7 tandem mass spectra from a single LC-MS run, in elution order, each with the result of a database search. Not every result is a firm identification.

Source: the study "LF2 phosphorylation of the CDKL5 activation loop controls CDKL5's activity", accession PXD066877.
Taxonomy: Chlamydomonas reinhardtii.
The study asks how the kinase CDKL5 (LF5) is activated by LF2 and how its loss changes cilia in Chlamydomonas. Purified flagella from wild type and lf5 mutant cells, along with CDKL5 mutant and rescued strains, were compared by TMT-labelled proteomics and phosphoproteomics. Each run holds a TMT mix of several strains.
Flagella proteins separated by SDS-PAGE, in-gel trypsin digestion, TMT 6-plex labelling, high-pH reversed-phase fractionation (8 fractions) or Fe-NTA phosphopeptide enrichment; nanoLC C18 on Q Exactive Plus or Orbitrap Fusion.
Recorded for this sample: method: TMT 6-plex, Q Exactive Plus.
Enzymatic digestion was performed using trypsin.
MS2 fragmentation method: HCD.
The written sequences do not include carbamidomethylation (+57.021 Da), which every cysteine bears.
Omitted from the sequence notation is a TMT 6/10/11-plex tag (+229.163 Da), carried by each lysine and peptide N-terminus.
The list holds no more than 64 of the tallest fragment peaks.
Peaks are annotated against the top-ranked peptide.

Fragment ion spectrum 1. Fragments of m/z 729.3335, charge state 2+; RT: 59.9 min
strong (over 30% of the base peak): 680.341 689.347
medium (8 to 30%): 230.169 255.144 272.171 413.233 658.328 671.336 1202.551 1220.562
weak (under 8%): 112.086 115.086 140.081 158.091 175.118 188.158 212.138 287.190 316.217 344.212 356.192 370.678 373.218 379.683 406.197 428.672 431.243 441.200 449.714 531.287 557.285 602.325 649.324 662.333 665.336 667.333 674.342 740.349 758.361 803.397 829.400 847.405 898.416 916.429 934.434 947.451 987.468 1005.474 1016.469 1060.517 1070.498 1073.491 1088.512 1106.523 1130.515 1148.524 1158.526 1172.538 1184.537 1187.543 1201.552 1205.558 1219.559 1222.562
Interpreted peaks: {"680.341": "precursor-H3PO4++", "255.144": "y2-NH3", "272.171": "y2", "413.233": "b3-H3PO4", "230.169": "cleaved tag", "947.451": "y10", "175.118": "y1", "287.190": "b1", "987.468": "b10-H3PO4", "1088.512": "b11-H3PO4", "916.429": "b9-H3PO4", "344.212": "b2", "829.400": "b8-H3PO4", "531.287": "y5", "758.361": "b7-H3PO4", "356.192": "y3-NH3", "158.091": "y1-NH3", "112.086": "R-NH3 immonium", "1016.469": "y11-H3PO4", "1073.491": "y12-H3PO4", "557.285": "b5-H3PO4", "602.325": "y6", "803.397": "y8", "373.218": "y3", "316.217": "a2"}
Suggested sequence: GGS[Phospho]GSNSASATPR - good; GGSGS[Phospho]NSASATPR - speculative
Same sequence; the site is what is uncertain.
Modifications: phosphorylation on S3 | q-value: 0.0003

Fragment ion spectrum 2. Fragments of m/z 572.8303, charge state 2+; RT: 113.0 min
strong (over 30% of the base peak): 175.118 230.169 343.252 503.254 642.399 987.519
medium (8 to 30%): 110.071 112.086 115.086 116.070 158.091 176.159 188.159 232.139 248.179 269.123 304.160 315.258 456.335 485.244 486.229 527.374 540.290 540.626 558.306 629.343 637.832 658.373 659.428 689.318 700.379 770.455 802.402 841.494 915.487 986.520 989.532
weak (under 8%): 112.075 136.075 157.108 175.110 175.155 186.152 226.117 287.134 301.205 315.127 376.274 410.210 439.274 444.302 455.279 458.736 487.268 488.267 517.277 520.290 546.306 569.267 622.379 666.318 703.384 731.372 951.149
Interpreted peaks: {"230.169": "cleaved tag", "175.118": "y1", "503.254": "y4", "642.399": "b4", "343.252": "b1", "304.160": "y2", "315.258": "a1", "802.402": "y7", "158.091": "y1-NH3", "527.374": "b3", "456.335": "b2", "770.455": "b5", "112.086": "R-NH3 immonium", "485.244": "y4-H2O", "689.318": "y6", "486.229": "y4-NH3", "841.494": "b6", "315.127": "int. ADQ", "287.134": "y2-NH3", "157.108": "y1-H2O"}
Suggested sequence: ILADQAER - firm
Modifications: only the fixed ones | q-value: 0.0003

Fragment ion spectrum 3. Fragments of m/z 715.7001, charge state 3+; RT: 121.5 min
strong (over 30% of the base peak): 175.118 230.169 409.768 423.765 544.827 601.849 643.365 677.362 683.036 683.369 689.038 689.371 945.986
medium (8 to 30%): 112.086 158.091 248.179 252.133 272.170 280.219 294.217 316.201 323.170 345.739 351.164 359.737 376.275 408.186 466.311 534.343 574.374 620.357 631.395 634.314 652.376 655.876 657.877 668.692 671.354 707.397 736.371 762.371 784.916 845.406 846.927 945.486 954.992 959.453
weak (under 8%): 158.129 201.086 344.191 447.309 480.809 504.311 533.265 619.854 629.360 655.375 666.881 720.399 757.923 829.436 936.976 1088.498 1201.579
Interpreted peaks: {"683.369": "precursor-H3PO4+++ iso1", "230.169": "cleaved tag", "175.118": "y1", "423.765": "b3++", "683.036": "precursor-H3PO4+++", "601.849": "b6++", "544.827": "b5++", "643.365": "b7-H3PO4++", "762.371": "y6", "634.314": "y5", "845.406": "y7-H3PO4", "959.453": "y8-H3PO4", "158.091": "y1-NH3", "359.737": "b2++", "294.217": "b1++", "112.086": "R-NH3 immonium", "707.397": "b8-H3PO4++", "533.265": "y4", "1088.498": "y9-H3PO4", "757.923": "b9-H3PO4++", "1201.579": "y10-H3PO4"}
Suggested sequence: KMQLENT[Phospho]QTTQER - firm
Modifications: phosphorylation on T7 | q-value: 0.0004

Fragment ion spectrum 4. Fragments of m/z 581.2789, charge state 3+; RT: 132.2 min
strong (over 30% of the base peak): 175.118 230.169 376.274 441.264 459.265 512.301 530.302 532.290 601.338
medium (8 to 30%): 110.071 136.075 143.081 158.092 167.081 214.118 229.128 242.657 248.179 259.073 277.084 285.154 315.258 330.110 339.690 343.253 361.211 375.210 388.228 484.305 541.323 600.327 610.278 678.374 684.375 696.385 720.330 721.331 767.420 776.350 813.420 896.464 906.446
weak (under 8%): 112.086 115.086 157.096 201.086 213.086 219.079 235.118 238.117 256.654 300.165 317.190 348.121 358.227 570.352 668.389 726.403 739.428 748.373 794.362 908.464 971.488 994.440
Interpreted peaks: {"512.301": "b4-H3PO4", "230.169": "cleaved tag", "530.302": "y6", "441.264": "b3-H3PO4", "175.118": "y1", "601.338": "y7", "459.265": "y5", "684.375": "y8-CH4SO", "696.385": "b6-H3PO4", "388.228": "y4", "214.118": "int. AAA", "158.092": "y1-NH3", "813.420": "y9-CH4SO", "767.420": "b7-H3PO4", "259.073": "int. EM[Oxidation]-H2O", "277.084": "int. EM[Oxidation]", "330.110": "int. AEM[Oxidation]-H2O", "776.350": "b6-H2O", "610.278": "b4", "285.154": "int. AAAA", "896.464": "b8-H3PO4", "229.128": "y2-NH3", "143.081": "int. AA", "317.190": "y3", "994.440": "b8", "971.488": "y11-CH4SO", "358.227": "b2", "300.165": "y3-NH3", "115.086": "int. AA-CO", "201.086": "int. AE", "219.079": "int. M[Oxidation]A", "348.121": "int. AEM[Oxidation]", "112.086": "R-NH3 immonium", "794.362": "b6", "748.373": "y8"}
Suggested sequence: AGT[Phospho]APSAEM[Oxidation]AAAAAAR - firm
Modifications: phosphorylation on T3 and oxidation on M9 | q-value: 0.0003

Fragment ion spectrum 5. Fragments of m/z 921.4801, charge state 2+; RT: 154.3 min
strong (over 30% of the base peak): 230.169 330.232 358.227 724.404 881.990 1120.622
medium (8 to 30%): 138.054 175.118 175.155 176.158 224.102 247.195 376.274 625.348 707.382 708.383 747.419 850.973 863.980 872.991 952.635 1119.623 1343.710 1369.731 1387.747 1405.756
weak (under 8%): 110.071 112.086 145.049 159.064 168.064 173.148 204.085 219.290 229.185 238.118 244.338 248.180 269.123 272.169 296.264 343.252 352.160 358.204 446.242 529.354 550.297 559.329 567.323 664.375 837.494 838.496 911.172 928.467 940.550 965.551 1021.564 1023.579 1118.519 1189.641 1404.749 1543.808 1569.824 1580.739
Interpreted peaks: {"358.227": "b1", "230.169": "cleaved tag", "330.232": "a1", "724.404": "y6", "625.348": "b4-H3PO4", "1119.623": "y11", "175.118": "y1", "707.382": "y6-NH3", "112.086": "R-NH3 immonium", "837.494": "y7", "838.496": "y7 iso1", "550.297": "int. PPINQ", "965.551": "y9"}
Suggested sequence: QPTS[Phospho]PGGALPPINQR - fair; QPT[Phospho]SPGGALPPINQR - speculative
Same sequence; the site is what is uncertain.

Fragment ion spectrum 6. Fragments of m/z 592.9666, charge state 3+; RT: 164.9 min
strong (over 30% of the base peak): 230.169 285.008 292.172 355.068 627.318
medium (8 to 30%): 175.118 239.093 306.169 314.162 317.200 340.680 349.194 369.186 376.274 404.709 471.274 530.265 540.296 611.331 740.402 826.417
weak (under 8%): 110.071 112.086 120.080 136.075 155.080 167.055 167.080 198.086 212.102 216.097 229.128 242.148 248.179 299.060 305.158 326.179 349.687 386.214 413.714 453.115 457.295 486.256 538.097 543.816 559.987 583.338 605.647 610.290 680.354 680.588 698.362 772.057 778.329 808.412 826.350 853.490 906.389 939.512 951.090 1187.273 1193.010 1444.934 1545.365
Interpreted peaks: {"627.318": "y6", "230.169": "cleaved tag", "611.331": "b5-H3PO4", "826.417": "b7-H3PO4", "175.118": "y1", "530.265": "y5", "314.162": "y6++", "540.296": "b4-H3PO4", "740.402": "y7", "471.274": "b3", "317.200": "b1", "369.186": "y3-NH3", "212.102": "int. PN", "198.086": "int. SQ-H2O", "778.329": "b6-H2O", "610.290": "y6-NH3", "216.097": "int. SQ", "386.214": "y3", "906.389": "b7-H2O", "155.080": "int. PG", "305.158": "y6-H2O++", "853.490": "y8", "939.512": "b8-H3PO4", "698.362": "b6-H3PO4", "242.148": "int. QL", "112.086": "R-NH3 immonium"}
Suggested sequence: SPGS[Phospho]ASQLLPGSPNR - firm
Modifications: phosphorylation on S4

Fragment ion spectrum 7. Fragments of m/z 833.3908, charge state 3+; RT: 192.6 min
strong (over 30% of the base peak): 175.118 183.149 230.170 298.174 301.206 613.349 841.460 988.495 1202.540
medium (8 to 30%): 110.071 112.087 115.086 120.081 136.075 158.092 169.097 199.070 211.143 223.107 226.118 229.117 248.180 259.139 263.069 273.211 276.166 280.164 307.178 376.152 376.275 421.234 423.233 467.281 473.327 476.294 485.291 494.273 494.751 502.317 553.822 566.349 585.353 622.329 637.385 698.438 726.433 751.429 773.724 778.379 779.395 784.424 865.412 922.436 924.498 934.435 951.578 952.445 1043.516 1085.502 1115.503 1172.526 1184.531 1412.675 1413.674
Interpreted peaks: {"841.460": "b6", "613.349": "b4", "230.170": "cleaved tag", "301.206": "b1", "988.495": "b7", "175.118": "y1", "183.149": "int. PL-CO", "1202.540": "y11-H3PO4", "298.174": "int. PLS", "952.445": "y9-H3PO4", "924.498": "b7-CH4SO", "136.075": "Y immonium", "263.069": "int. DM[Oxidation]", "485.291": "b3", "726.433": "b5", "1115.503": "y10-H3PO4", "865.412": "y8-H3PO4", "585.353": "a4", "622.329": "y5", "273.211": "a1", "280.164": "int. PLS-H2O", "1413.674": "y13-H3PO4 iso1", "211.143": "int. PL", "423.233": "y3", "494.273": "y4", "120.081": "F immonium", "276.166": "y2", "1412.675": "y13-H3PO4", "376.152": "int. LDM[Oxidation]", "778.379": "y7-H3PO4", "467.281": "b3-H2O", "229.117": "int. LD", "158.092": "y1-NH3", "698.438": "a5", "112.087": "R-NH3 immonium", "259.139": "y2-NH3"}
Suggested sequence: APSQLDM[Oxidation]PLSYSSSS[Phospho]QAFTR - tentative; APSQLDM[Oxidation]PLSYSSS[Phospho]SQAFTR - speculative; APSQLDM[Oxidation]PLSYSS[Phospho]SSQAFTR - speculative
Same sequence; the site is what is uncertain.